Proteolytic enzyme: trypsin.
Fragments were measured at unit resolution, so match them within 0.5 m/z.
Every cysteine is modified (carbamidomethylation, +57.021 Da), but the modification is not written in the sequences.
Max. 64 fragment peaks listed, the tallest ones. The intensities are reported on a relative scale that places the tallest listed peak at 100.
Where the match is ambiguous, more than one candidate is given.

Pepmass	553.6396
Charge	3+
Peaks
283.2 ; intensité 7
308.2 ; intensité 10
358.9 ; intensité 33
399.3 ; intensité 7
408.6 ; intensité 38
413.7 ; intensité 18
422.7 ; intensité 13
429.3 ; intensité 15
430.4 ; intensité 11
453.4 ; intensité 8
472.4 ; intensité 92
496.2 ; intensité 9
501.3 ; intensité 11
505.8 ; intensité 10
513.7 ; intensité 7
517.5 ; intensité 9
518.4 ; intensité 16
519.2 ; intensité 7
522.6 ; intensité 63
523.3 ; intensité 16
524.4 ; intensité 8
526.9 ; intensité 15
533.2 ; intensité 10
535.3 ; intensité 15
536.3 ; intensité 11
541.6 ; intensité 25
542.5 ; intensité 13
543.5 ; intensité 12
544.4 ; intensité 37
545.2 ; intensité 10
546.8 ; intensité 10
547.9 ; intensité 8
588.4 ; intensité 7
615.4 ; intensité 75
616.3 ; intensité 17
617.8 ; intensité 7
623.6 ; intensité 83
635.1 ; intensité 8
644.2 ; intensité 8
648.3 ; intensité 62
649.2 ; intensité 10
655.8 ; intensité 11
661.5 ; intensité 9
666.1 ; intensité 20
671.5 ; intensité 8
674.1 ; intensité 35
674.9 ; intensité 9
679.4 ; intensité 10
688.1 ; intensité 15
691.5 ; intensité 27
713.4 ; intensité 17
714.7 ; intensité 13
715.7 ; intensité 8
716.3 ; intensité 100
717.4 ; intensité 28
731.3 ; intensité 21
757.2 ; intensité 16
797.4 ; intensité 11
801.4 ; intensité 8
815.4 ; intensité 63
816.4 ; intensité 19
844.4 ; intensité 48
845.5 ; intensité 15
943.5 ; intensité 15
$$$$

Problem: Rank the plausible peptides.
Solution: KILECSLVTPEELK
ID confidence: almost certain, 99%
Other possibilities: none

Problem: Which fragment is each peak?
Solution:
308.2,y5++
358.9,y6++
399.3,y7-H2O++
408.6,y7++
422.7,b7++
472.4,b8++
513.7,b9-H2O++
522.6,b9++
588.4,y10++
615.4,y5+
616.3,y5+ isotope
691.5,b12-H2O++
713.4,b6-H2O+
716.3,y6+
717.4,y6+ isotope
731.3,b6+
815.4,y7+
816.4,y7+ isotope
844.4,b7+
845.5,b7+ isotope
943.5,b8+

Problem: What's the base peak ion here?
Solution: At m/z 716.3: y6+, corresponding to the last 6 residues (TPEELK), charge 1+.